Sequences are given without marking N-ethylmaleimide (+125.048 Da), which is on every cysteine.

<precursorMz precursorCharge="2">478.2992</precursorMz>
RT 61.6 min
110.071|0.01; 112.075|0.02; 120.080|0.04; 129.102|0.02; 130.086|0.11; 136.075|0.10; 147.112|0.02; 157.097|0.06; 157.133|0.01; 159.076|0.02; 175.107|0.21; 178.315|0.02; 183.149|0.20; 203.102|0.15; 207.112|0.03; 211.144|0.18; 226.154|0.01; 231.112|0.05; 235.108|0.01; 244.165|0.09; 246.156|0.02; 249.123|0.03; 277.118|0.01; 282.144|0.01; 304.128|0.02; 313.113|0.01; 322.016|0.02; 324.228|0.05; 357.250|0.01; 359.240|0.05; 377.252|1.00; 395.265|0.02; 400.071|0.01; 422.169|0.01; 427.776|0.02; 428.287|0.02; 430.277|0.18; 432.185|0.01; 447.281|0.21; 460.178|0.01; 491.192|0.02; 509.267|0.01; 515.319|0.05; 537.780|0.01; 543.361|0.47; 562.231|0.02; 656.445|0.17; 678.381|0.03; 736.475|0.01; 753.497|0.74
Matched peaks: 246.156 -> y2, 359.240 -> y3, 430.277 -> y4, 543.361 -> y5, 656.445 -> y6, 753.497 -> y7, 377.252 -> y7(2+), 427.776 -> y8(2+), 203.102 -> b2, 736.475 -> y7-NH3, 282.144 -> b3-H2O, 175.107 -> a2, 183.149 -> int PL-CO, 211.144 -> int PL, 324.228 -> int PLL, 395.265 -> int PLLA
Putative peptide: TTPLLALAR - 0.99
Precursor error: -2.5 ppm
Bonds covered: 7 of 8
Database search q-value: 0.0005
Observed mass: 954.584 Da
Order not fixed by the main ion series: A8-R9

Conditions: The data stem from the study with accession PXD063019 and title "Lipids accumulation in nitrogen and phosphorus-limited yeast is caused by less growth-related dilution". Species in the dataset: Yarrowia lipolytica and Rhodotorula toruloides. Sample conditions: strain: IFO0880; material: cells; method: label-free data-dependent acquisition, Orbitrap Fusion Lumos. Enzyme used for proteolysis: trypsin. Method used for fragmentation: HCD.